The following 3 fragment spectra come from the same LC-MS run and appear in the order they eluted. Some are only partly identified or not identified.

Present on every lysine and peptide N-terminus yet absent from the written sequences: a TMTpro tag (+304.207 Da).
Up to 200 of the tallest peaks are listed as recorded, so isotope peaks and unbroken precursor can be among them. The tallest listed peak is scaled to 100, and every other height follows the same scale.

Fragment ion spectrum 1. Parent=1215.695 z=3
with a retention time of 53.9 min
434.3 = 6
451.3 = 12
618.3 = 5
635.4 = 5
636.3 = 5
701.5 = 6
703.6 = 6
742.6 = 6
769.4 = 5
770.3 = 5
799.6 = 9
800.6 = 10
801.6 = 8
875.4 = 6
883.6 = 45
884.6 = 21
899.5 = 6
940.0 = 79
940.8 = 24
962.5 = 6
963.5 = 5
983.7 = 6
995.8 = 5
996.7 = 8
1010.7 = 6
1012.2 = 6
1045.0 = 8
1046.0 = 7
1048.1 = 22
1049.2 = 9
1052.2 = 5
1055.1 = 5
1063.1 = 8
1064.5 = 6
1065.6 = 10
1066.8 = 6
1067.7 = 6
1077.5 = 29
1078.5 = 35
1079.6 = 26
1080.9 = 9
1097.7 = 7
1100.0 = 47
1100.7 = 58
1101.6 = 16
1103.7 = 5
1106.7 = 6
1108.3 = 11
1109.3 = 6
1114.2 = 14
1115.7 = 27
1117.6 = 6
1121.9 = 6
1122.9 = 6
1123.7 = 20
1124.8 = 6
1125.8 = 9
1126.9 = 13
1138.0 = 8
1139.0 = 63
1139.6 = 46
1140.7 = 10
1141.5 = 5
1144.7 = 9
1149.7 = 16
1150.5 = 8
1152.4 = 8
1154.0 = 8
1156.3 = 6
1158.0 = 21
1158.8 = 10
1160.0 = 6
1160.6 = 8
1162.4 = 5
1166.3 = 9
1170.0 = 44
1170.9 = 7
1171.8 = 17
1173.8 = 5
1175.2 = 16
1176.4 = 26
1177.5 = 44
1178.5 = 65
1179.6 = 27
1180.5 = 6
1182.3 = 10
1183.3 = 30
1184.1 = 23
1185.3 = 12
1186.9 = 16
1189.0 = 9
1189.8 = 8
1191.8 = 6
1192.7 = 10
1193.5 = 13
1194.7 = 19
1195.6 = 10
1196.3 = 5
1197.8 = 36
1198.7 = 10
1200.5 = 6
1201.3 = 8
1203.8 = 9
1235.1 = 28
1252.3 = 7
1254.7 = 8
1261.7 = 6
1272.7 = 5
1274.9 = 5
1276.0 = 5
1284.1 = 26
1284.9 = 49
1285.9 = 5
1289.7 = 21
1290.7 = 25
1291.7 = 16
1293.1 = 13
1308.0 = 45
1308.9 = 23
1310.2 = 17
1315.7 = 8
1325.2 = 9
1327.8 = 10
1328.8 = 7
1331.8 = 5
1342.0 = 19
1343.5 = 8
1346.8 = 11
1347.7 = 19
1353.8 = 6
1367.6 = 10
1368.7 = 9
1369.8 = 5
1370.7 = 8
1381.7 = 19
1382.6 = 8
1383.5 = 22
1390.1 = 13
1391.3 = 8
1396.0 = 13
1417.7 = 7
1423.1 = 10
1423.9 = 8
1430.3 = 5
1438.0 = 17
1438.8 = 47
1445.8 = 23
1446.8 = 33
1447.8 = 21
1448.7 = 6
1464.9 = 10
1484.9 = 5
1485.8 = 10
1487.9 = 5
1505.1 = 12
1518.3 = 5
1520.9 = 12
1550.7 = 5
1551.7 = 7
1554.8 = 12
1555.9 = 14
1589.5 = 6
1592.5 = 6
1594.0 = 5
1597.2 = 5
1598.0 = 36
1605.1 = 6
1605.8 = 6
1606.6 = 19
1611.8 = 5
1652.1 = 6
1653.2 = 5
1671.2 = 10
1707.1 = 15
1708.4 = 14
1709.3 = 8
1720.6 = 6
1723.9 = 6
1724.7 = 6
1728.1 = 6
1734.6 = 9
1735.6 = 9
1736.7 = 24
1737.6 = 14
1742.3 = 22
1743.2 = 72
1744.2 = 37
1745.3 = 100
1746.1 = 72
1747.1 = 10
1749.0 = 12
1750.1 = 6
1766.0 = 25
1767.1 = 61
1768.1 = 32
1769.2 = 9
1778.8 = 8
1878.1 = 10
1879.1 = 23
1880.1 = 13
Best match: ETTYYDVLGVKPN[Deamidated]ATQEELKK as its M+1 isotope - toss-up, 50%; alternatively ETTYYDVLGVKPNATQ[Deamidated]EELKK as its M+1 isotope - long shot, 35%
Observed mass: 3644.063 Da (M+1 peak)
Marked peaks for the first candidate: 940.0 -> b11++; 1178.5 -> y13++; 1767.1 -> y10; 1100.0 -> y11++; 883.6 -> y2; 1768.1 -> y10 iso1; 1077.5 -> b6; 1235.1 -> y14++; 1445.8 -> b10; 884.6 -> y2 iso1; 1289.7 -> b8; 1342.0 -> y16++; 1149.7 -> y12++; 451.3 -> y1; 1505.1 -> y18++; 1554.8 -> y8; 1346.8 -> b9; 1878.1 -> b11; 799.6 -> b4; 1125.8 -> y4; 1254.7 -> y5; 996.7 -> y3; 962.5 -> b5

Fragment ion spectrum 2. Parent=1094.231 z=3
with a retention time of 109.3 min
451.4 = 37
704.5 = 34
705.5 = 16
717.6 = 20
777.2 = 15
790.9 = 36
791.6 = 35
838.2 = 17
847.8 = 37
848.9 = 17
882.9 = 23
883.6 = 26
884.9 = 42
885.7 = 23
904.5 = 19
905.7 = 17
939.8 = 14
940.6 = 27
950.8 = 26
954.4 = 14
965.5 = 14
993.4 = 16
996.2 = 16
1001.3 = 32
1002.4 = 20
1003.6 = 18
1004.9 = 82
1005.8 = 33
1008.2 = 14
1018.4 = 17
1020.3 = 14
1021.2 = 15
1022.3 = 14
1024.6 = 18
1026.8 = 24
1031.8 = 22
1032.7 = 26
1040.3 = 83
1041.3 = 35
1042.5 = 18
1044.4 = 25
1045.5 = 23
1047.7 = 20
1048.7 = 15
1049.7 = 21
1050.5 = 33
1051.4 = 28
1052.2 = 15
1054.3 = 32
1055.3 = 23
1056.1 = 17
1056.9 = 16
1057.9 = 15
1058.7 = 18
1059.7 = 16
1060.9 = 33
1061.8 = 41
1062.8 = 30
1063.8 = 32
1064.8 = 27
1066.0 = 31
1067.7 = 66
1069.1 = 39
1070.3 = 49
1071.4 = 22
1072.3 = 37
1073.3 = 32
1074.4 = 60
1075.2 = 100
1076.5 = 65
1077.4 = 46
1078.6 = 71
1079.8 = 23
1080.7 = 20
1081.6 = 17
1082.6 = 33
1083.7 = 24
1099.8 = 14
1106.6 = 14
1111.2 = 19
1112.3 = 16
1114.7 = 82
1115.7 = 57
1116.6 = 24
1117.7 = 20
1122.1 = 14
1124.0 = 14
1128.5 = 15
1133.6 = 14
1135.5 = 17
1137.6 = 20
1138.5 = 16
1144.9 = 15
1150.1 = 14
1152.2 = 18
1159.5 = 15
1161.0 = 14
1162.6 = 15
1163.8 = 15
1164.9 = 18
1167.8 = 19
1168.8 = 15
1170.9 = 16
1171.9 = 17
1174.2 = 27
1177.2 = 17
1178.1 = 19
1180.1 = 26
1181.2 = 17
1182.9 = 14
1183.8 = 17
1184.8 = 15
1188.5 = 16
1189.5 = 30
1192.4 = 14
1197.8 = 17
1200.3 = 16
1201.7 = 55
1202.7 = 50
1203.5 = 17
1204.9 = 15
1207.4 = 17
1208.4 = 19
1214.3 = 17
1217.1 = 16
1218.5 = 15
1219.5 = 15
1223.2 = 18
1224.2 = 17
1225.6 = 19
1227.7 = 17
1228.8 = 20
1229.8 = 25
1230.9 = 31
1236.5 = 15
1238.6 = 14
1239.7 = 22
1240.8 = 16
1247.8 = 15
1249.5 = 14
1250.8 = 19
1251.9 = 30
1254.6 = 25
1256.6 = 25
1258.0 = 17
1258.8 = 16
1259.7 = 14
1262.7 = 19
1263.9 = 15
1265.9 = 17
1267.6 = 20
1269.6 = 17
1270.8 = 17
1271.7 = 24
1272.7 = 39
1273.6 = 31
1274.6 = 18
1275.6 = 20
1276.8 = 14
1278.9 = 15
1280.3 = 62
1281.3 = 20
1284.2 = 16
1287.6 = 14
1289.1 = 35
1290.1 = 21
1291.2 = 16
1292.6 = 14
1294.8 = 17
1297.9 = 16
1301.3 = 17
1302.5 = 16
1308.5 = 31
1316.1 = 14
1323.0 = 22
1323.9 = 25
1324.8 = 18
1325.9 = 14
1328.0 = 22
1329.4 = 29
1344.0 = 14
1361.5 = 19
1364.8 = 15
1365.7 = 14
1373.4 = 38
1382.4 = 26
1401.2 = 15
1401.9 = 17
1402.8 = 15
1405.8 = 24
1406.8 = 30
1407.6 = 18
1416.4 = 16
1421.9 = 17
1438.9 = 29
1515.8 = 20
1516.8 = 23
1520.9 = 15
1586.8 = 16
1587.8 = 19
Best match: LHLQSTDYGNFLAN[Deamidated]EASPLTVSVIDDR - very likely, 85%
PTMs: deamidation on N14
Observed mass: 3279.671 Da
Order taken from the database: L1-S5, T6-D7, G9-F11, P18-L19, S22-V23, D25-R27
Marked peaks: 1114.7 -> y10; 1004.9 -> b15++; 1115.7 -> y10 iso1; 1201.7 -> y11; 1202.7 -> y11 iso1; 1272.7 -> y12; 847.8 -> b12++; 790.9 -> b11++; 1289.1 -> b21++; 704.5 -> y6; 1273.6 -> y12 iso1; 1189.5 -> b19++; 1438.9 -> b24++; 940.6 -> b14++; 1382.4 -> b23++; 883.6 -> b5; 1516.8 -> y14; 1239.7 -> b20++; 1587.8 -> y15; 904.5 -> y8; 1262.7 -> b8; 705.5 -> y6 iso1; 1263.9 -> b8 iso1; 1099.8 -> b7

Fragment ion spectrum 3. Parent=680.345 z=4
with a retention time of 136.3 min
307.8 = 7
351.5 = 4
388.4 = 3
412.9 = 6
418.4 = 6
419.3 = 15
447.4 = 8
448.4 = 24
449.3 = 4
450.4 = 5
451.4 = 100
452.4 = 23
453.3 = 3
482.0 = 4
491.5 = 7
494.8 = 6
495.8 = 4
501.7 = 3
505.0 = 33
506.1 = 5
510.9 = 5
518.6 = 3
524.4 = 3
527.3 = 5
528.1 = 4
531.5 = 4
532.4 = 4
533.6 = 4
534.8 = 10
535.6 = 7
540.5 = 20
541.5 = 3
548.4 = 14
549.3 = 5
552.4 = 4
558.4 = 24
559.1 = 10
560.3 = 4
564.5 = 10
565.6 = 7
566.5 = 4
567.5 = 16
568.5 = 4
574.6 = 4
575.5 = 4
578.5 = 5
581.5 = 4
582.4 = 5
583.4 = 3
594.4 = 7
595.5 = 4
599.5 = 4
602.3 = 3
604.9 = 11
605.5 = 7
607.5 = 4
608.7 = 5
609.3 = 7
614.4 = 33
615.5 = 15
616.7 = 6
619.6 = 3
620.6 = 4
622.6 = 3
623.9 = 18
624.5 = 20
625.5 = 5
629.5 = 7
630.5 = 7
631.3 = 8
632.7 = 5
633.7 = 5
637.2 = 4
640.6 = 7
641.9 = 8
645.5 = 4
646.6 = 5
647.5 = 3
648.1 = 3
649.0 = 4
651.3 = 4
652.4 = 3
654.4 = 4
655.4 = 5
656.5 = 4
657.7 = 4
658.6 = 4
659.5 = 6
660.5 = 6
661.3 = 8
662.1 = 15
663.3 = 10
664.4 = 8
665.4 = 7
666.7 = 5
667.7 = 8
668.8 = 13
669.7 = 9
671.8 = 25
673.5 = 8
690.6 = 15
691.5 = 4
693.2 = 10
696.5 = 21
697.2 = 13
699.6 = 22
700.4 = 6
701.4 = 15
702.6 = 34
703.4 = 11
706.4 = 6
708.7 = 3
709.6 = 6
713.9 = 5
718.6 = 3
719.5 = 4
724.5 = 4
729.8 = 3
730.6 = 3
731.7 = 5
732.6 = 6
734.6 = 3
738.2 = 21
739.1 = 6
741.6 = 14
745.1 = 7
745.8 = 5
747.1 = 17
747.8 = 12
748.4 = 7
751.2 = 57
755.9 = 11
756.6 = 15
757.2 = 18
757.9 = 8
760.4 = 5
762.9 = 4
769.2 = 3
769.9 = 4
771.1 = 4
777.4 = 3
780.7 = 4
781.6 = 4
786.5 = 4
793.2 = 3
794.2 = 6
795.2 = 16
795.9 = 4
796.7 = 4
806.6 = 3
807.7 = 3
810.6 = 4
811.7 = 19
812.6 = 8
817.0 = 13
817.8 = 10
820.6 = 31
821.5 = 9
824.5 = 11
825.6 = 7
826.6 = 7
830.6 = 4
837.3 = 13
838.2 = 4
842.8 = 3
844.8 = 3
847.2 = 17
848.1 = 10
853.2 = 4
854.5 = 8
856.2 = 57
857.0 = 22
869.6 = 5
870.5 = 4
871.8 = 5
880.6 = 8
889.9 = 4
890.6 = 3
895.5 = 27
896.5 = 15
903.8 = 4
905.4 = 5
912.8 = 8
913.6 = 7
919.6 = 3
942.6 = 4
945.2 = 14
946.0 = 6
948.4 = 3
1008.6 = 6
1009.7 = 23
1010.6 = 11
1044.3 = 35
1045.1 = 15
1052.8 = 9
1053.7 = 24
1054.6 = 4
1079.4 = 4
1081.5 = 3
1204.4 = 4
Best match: AAFDDAIAELDTLSEESYK, carrying a sodium ion in place of a proton (+21.982 Da) at an undetermined site - very likely, 90%
Observed mass: 2717.351 Da
Marked peaks: 451.4 -> y1; 856.2 -> y12++; 1044.3 -> b17-H2O++; 614.4 -> y2; 505.0 -> b7++; 820.6 -> y11++; 895.5 -> b6; 452.4 -> y1 iso1; 1009.7 -> b16++; 699.6 -> y9++; 615.5 -> y2 iso1; 419.3 -> a2; 896.5 -> b6 iso1; 701.4 -> y3; 945.2 -> b15++; 824.5 -> b5; 604.9 -> b9++; 755.9 -> y10++; 912.8 -> y13++; 594.4 -> b3; 825.6 -> b5 iso1; 1008.6 -> b7; 830.6 -> y4

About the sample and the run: Source organism: Homo sapiens. HEK293T cells were subjected to Torin1 treatment or withdrawal of single amino acids, and newly synthesized proteins were labelled with azidohomoalanine, enriched on streptavidin and quantified by TMTpro 16plex. Conditions of this sample: strain: HEK293T; material: cultured cells; extract: AHA-labelled newly synthesized proteins, streptavidin enrichment. Proteins were digested with trypsin. Setup: Orbitrap Fusion Lumos, CID. Fragment tolerance: 0.5 m/z.